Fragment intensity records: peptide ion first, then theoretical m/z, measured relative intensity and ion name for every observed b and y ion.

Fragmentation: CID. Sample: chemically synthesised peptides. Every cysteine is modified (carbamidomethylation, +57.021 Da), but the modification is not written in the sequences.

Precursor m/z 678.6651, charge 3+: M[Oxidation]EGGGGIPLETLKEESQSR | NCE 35
277.09 7 b2
334.11 3 b3
391.13 2 b4
477.24 2 y4
539.28 2 y9++
603.80 2 y10++
606.28 2 y5
618.26 4 b7
660.34 3 y11++
708.87 59 y12++
735.33 5 y6
765.41 5 y13++
793.92 12 y14++
822.89 15 b16++
850.94 32 y16++
863.42 2 y7
879.46 100 y17++
943.98 9 y18++
1416.73 2 y12

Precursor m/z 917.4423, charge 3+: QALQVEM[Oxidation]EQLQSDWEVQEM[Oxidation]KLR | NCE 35
313.19 4 b3
410.72 2 y6++
441.25 2 b4
460.26 3 y7++
524.78 2 y8++
540.31 3 b5
563.33 2 y4
617.82 11 y9++
669.36 2 b6
675.33 5 y10++
692.38 4 y5
718.85 13 y11++
782.87 8 y12++
816.39 3 b7
820.43 7 y6
839.42 14 y13++
903.45 8 y14++
945.43 1 b8
967.97 11 y15++
1041.49 31 y16++
1048.55 5 y8
1073.49 11 b9
1106.01 100 y17++
1155.54 75 y18++
1186.58 3 b10
1219.57 30 y19++
1232.06 2 b20++
1234.62 4 y9
1276.11 24 y20++
1311.63 2 y21++
1314.64 2 b11
1349.65 3 y10
1436.68 1 y11
1516.69 1 b13

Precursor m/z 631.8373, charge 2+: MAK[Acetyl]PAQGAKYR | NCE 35
203.08 1 b2
338.18 3 y2
373.19 47 b3
445.75 9 y8++
466.28 3 y3
530.80 28 y9++
541.28 2 b5
566.32 5 y10++
594.34 8 y5
669.34 2 b6
722.39 4 y6
793.43 3 y7
797.40 1 b8
890.48 100 y8
925.49 1 b9
1060.59 2 y9
1088.56 2 b10

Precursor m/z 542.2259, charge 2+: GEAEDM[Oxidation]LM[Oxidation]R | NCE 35
175.12 7 y1
187.07 11 b2
258.11 13 b3
322.15 13 y2
349.15 1 y5++
387.15 11 b4
413.68 4 y6++
435.24 12 y3
449.19 100 y7++
502.18 12 b5
513.72 1 y8++
582.27 15 y4
649.21 4 b6
697.30 60 y5
762.30 8 b7
826.34 34 y6
897.38 31 y7
909.33 14 b8

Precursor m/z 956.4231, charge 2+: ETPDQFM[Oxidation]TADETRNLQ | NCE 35
530.30 6 y4
571.24 1 b5
631.35 9 y5
718.30 2 b6
735.34 2 y12++
760.39 9 y6
769.83 2 b13++
826.85 2 b14++
841.38 100 y14++
865.34 13 b7
875.42 20 y7
883.39 25 b15++
891.90 2 y15++
946.46 4 y8
1037.42 2 b9
1047.51 12 y9
1152.45 3 b10
1194.54 9 y10
1281.49 2 b11
1341.61 7 y11
1382.54 1 b12
1469.67 2 y12
1538.64 2 b13

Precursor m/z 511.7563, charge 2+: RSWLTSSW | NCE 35
205.10 62 y1
244.14 6 b2
292.13 32 y2
379.16 32 y3
409.71 3 b7++
430.22 7 b3
480.21 42 y4
543.30 42 b4
593.29 6 y5
644.35 58 b5
731.38 36 b6
779.37 17 y6
818.42 100 b7

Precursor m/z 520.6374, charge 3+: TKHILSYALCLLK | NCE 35
230.15 5 b2
260.20 10 y2
297.19 31 b5++
323.70 9 y5++
340.71 10 b6++
359.22 10 y6++
367.21 5 b3
373.28 10 y3
422.24 34 b7++
440.75 24 y7++
457.76 60 b8++
480.29 38 b4
484.27 14 y8++
514.30 69 b9++
533.31 53 y4
540.81 5 y9++
593.38 31 b5
594.32 21 b10++
597.35 2 y10++
646.40 95 y5
650.86 34 b11++
665.88 14 y11++
680.41 17 b6
707.40 38 b12++
717.43 100 y6
729.93 12 y12++
843.47 10 b7
880.50 26 y7
914.51 10 b8
967.53 47 y8
1027.59 2 b9
1080.61 2 y9

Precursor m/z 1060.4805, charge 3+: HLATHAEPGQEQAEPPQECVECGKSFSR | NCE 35
496.25 3 y4
560.29 1 b5
615.27 1 y10++
624.35 1 y5
631.33 3 b6
650.31 2 b12++
679.79 1 y11++
681.37 3 y6
685.83 3 b13++
743.82 2 y12++
750.35 2 b14++
760.37 13 b7
792.35 4 y13++
841.40 100 y7
905.40 2 y15++
914.45 1 b9
940.92 1 y16++
970.44 3 y8
975.95 2 b18++
1004.95 1 y17++
1042.51 5 b10
1171.55 4 b11
1210.53 29 y21++
1229.54 3 y10
1250.04 2 b22++
1275.06 4 y22++
1299.61 1 b12
1310.57 8 y23++
1342.59 2 b24++
1358.58 2 y11
1370.64 4 b13
1379.10 7 y24++
1429.63 9 y25++
1465.15 13 y26++
1499.69 30 b14
1503.16 2 b27++
1583.69 2 y13
1680.75 12 y14

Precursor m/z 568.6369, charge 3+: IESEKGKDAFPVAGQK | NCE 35
202.12 1 y4++
243.13 6 b2
275.17 2 y2
294.16 2 b5++
300.18 18 y6++
330.17 3 b3
332.19 5 y3
373.71 7 y7++
386.71 3 b7++
403.23 13 y4
409.23 5 y8++
444.23 21 b8++
459.21 5 b4
466.75 8 y9++
479.75 13 b9++
502.30 18 y5
530.79 41 y10++
553.28 56 b10++
559.30 81 y11++
587.30 27 b5
599.35 100 y6
601.81 14 b11++
623.35 7 y12++
644.33 9 b6
651.34 13 b12++
686.86 9 b13++
687.87 5 y13++
715.37 20 b14++
731.39 77 y14++
746.42 26 y7
772.42 3 b7
779.40 23 b15++
795.91 14 y15++
817.46 15 y8
887.45 4 b8
932.48 3 y9
958.48 1 b9
1105.55 9 b10

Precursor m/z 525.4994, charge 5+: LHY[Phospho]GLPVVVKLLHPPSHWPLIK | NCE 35
235.67 16 y4++
251.15 10 b2
260.20 9 y2
265.16 1 y6+++
326.52 2 y8+++
328.71 14 y5++
332.65 4 b5++
358.87 96 y9+++
373.28 3 y3
381.17 30 b6++
396.22 2 b10+++
397.24 7 y6++
430.71 9 b7++
433.91 1 b11+++
440.76 6 y7++
442.26 24 y11+++
470.33 72 y4
471.61 19 b12+++
480.24 21 b8++
489.28 17 y8++
494.18 9 b3
517.29 58 b13+++
537.81 68 y9++
549.64 5 b14+++
551.20 17 b4
555.67 43 y14+++
582.00 2 b15+++
588.69 97 y15+++
593.82 12 b10++
606.34 8 y10++
611.01 3 b16+++
621.72 21 y16+++
650.36 21 b11++
654.07 100 y17+++
656.41 60 y5
662.88 9 y11++
664.29 77 b5
691.76 4 y18+++
706.91 11 b12++
710.77 11 y19+++
718.72 15 b18+++
719.42 24 y12++
751.07 1 b19+++
761.34 7 b6
775.44 52 b13++
783.47 16 y13++
788.76 18 b20+++
791.78 2 y20+++
833.00 2 y14++
860.41 17 b7
882.54 1 y15++
959.48 3 b8
977.56 1 y8
1058.54 3 b9
1074.61 1 y9

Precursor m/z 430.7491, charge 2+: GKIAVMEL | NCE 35
132.10 8 y1
186.12 13 b2
261.14 29 y2
299.21 6 b3
300.68 5 b6++
365.20 14 b7++
370.24 39 b4
392.18 91 y3
469.31 100 b5
491.25 33 y4
562.29 5 y5
600.35 40 b6
675.37 20 y6
729.40 45 b7

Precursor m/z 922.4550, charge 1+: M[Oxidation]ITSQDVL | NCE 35
362.17 9 b3
474.26 2 y4
561.29 5 y5
577.27 12 b5
662.34 11 y6
692.29 31 b6
775.42 4 y7
791.36 100 b7